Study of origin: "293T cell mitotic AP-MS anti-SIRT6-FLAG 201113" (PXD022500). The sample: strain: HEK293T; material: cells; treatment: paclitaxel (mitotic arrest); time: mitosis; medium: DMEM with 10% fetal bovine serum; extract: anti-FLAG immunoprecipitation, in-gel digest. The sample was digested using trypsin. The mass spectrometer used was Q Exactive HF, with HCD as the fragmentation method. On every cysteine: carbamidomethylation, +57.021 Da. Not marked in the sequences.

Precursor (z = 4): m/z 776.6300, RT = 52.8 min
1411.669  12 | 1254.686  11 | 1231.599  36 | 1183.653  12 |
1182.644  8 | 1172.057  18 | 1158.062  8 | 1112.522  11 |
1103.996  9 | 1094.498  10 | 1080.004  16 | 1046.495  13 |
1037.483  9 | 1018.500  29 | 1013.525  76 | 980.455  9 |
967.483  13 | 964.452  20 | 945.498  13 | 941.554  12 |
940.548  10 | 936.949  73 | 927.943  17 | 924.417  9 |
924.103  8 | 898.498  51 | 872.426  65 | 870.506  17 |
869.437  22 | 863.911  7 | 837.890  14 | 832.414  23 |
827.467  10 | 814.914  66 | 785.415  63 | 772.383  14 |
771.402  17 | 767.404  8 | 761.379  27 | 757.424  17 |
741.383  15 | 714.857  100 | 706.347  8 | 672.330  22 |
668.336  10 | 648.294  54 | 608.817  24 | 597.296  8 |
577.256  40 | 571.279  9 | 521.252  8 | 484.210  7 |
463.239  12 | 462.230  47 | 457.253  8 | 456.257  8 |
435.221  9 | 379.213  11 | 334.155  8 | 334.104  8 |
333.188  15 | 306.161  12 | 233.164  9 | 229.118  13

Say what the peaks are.
- int LD, 229.12
- y3, 333.19
- int DW[Dioxidation], 334.10
- b4, 456.26
- y4, 462.23
- b5, 571.28
- y5, 577.26
- int PDRDL, 597.30
- y11 2+, 608.82
- y6, 648.29
- int PDRDLA, 668.34
- b6, 672.33
- y13-NH3 2+, 706.35
- y13 2+, 714.86
- a7, 757.42
- y7, 761.38
- b7-H2O, 767.40
- y14 2+, 771.40
- b7, 785.42
- y15 2+, 814.91
- y8, 832.41
- y16-NH3 2+, 863.91
- a8, 870.51
- y16 2+, 872.43
- b8, 898.50
- y17-H2O 2+, 927.94
- y17 2+, 936.95
- y9, 945.50
- b9, 1013.53
- b18 2+, 1080.00
- y19-H2O 2+, 1094.50
- b20 2+, 1172.06
- b10, 1231.60
- y13-NH3, 1411.67

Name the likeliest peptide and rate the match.
GELRDTILDW[Dioxidation]EDSLPDRDLALADEASR (confidence 90%)

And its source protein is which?
NAD-dependent protein deacylase sirtuin-6 (SIRT6, Q8N6T7), residues 179 to 205.